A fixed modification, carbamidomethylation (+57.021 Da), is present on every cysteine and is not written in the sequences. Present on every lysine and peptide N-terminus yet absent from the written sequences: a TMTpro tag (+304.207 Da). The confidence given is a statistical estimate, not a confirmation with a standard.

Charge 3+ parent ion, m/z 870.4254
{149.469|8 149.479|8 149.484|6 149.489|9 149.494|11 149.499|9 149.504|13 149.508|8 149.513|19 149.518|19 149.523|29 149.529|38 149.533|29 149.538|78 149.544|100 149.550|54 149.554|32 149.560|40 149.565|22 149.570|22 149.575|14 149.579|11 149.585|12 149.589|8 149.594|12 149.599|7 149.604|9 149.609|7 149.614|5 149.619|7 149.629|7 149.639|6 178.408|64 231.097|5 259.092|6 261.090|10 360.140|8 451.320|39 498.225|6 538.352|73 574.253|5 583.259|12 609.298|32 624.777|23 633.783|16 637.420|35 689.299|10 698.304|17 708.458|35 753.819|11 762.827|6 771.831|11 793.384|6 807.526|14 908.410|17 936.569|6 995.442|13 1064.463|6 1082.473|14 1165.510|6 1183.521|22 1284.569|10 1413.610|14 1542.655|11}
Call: CGSPSDSSTTEEMEVAVSK 0.99
Bonds covered: 15 of 18
Protein match: RAC-beta serine/threonine-protein kinase (AKT2, P31751)
Organism: Homo sapiens
Measured neutral mass: 2608.254 Da
Peak identities: 538.35 y2, 451.32 y1, 708.46 y4, 637.42 y3, 609.30 b3, 1183.52 b9, 908.41 b6, 1082.47 b8, 807.53 y5, 1413.61 b11, 995.44 b7, 1542.66 b12, 1284.57 b10, 360.14 int(TEE), 936.57 y6, 1165.51 b9-H2O, 793.38 b5, 1064.46 b8-H2O

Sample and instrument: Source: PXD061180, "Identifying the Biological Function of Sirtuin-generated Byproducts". Sampled organism(s): Homo sapiens. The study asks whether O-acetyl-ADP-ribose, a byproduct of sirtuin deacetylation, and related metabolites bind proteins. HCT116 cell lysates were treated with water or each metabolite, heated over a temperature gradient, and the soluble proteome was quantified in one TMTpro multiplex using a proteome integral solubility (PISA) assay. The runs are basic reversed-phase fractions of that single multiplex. Experimental condition: strain: HCT116; material: cell lysate; extract: soluble fraction after 48-58 °C heat gradient; multiplexed treatments: water control, O-acetyl-ADP-ribose, ADP-ribose, nicotinamide, NAD, AMP (1 mM each). The peptides come from proteins digested with trypsin. Instrument = Orbitrap Fusion Lumos; fragmentation = HCD.